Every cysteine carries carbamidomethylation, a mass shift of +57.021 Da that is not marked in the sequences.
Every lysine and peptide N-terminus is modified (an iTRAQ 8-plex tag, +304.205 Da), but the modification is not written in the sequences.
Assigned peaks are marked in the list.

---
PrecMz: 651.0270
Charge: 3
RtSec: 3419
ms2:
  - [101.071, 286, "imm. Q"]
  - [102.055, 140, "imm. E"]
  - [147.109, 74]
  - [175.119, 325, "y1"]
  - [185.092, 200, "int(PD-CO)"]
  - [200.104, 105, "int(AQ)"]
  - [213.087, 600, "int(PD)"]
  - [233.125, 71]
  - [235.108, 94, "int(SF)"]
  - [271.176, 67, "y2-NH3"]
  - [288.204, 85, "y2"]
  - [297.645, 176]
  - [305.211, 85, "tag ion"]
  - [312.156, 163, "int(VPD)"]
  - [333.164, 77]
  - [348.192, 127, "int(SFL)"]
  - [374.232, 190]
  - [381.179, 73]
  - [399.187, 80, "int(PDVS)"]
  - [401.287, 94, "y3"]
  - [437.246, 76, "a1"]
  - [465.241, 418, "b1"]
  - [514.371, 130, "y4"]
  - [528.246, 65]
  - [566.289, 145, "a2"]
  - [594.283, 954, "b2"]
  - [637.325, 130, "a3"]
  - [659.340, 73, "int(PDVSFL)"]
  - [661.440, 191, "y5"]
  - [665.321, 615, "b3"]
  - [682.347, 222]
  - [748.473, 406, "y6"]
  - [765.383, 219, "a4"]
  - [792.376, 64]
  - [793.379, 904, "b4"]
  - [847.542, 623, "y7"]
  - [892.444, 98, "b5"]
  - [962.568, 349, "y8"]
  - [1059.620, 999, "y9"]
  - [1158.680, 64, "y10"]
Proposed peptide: CEAQVPDVSFLLLR
P(correct): 0.99
Modifications: only the fixed ones
Monoisotopic mass: 1950.0551 Da
Precursor mass error: +2.1 ppm
Bond coverage: 13 of 13
Order not fixed by the main ion series: none

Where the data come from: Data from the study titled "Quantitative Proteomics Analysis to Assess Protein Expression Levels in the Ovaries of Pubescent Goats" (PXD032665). Material from Capra hircus was analysed. Recorded for this sample: strain: Anhui white goat; material: ovary; itraq mix: prepubertal and pubertal ovaries. The digesting enzyme was trypsin. Instrument of acquisition: Q Exactive HF.